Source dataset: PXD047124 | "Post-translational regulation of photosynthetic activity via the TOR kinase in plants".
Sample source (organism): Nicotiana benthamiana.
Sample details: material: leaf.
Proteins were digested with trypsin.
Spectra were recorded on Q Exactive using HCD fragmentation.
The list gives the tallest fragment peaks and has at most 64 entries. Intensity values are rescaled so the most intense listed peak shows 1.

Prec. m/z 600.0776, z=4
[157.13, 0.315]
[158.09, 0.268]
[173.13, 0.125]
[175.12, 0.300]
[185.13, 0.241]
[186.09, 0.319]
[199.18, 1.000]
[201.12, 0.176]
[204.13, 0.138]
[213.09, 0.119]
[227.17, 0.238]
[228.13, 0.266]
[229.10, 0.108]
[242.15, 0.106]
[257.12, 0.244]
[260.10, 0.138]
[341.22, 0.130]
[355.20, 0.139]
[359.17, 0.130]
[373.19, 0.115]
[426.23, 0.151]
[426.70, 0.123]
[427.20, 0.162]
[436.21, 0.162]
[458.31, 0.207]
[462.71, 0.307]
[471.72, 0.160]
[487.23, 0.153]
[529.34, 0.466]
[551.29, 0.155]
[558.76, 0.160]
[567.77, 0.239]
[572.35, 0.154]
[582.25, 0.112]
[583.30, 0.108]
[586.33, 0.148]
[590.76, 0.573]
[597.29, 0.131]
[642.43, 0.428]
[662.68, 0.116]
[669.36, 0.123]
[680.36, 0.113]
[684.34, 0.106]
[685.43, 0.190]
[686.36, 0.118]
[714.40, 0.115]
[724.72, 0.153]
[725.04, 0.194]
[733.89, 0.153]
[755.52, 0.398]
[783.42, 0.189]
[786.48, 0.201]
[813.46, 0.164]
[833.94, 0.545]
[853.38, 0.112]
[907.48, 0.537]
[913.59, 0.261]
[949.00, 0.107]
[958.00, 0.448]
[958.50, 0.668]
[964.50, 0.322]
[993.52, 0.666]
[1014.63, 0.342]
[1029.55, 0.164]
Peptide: IINAATFTVEREEHTIGNILR
How sure: high, 99%
Elemental formula: C105H173N31O33
Precursor error: +0.0 ppm
Matched intensity: 42%
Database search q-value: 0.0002
What each peak is:
[157.13, 0.315] n/a
[158.09, 0.268] y1-NH3
[173.13, 0.125] n/a
[175.12, 0.300] y1
[185.13, 0.241] n/a
[186.09, 0.319] n/a
[199.18, 1.000] a2
[201.12, 0.176] n/a
[204.13, 0.138] n/a
[213.09, 0.119] n/a
[227.17, 0.238] b2
[228.13, 0.266] n/a
[229.10, 0.108] n/a
[242.15, 0.106] n/a
[257.12, 0.244] internal NAA
[260.10, 0.138] n/a
[341.22, 0.130] b3
[355.20, 0.139] n/a
[359.17, 0.130] n/a
[373.19, 0.115] n/a
[426.23, 0.151] n/a
[426.70, 0.123] n/a
[427.20, 0.162] n/a
[436.21, 0.162] n/a
[458.31, 0.207] n/a
[462.71, 0.307] n/a
[471.72, 0.160] n/a
[487.23, 0.153] n/a
[529.34, 0.466] n/a
[551.29, 0.155] n/a
[558.76, 0.160] n/a
[567.77, 0.239] n/a
[572.35, 0.154] y5
[582.25, 0.112] n/a
[583.30, 0.108] n/a
[586.33, 0.148] n/a
[590.76, 0.573] n/a
[597.29, 0.131] n/a
[642.43, 0.428] n/a
[662.68, 0.116] y17(3+)
[669.36, 0.123] y11(2+)
[680.36, 0.113] n/a
[684.34, 0.106] n/a
[685.43, 0.190] y6
[686.36, 0.118] y18(3+)
[714.40, 0.115] n/a
[724.72, 0.153] n/a
[725.04, 0.194] n/a
[733.89, 0.153] y12(2+)
[755.52, 0.398] n/a
[783.42, 0.189] y13(2+)
[786.48, 0.201] y7
[813.46, 0.164] n/a
[833.94, 0.545] y14(2+)
[853.38, 0.112] n/a
[907.48, 0.537] y15(2+)
[913.59, 0.261] n/a
[949.00, 0.107] y16-H2O(2+)
[958.00, 0.448] y16(2+)
[958.50, 0.668] y16(2+)+i
[964.50, 0.322] n/a
[993.52, 0.666] y17(2+)
[1014.63, 0.342] n/a
[1029.55, 0.164] n/a